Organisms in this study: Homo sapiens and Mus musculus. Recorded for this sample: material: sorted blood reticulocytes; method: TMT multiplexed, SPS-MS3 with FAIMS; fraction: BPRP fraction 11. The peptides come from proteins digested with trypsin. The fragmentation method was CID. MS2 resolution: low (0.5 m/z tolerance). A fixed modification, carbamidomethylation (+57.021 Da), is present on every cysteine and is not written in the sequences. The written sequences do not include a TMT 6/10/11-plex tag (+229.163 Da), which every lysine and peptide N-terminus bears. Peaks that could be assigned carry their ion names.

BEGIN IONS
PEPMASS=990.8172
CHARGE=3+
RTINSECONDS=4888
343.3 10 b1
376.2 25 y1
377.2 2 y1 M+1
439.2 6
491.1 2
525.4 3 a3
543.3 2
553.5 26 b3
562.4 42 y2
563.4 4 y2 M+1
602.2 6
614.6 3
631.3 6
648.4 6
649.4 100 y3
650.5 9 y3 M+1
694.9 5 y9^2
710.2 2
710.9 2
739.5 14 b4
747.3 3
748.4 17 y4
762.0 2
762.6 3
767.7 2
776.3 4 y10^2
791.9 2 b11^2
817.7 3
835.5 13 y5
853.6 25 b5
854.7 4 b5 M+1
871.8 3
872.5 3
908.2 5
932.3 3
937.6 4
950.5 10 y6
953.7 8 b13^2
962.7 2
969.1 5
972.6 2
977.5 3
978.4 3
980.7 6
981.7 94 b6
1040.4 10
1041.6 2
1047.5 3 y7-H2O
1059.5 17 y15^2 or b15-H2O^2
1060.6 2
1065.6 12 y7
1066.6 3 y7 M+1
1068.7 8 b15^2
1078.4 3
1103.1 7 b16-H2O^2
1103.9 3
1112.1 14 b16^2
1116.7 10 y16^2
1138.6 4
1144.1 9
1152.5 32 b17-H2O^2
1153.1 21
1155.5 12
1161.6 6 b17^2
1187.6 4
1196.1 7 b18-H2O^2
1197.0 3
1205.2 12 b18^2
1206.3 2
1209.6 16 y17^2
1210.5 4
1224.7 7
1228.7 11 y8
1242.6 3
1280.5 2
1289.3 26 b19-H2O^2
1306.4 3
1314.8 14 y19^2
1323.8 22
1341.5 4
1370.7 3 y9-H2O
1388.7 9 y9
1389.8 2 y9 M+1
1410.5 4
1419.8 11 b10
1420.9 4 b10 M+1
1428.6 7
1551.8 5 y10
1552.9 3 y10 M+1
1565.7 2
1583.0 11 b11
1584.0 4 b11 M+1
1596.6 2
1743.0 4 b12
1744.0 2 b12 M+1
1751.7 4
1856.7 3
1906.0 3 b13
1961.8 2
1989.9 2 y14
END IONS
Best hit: LPIWNQPPDEYCYDDSVSWK (99%)
Modified residues: only the fixed ones | Monoisotopic mass: 2969.4311 Da | Backbone bonds with an ion: 15 of 19 | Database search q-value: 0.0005 | Organism: Mus musculus | Residues the ladder does not order: P2-I3, P7-E10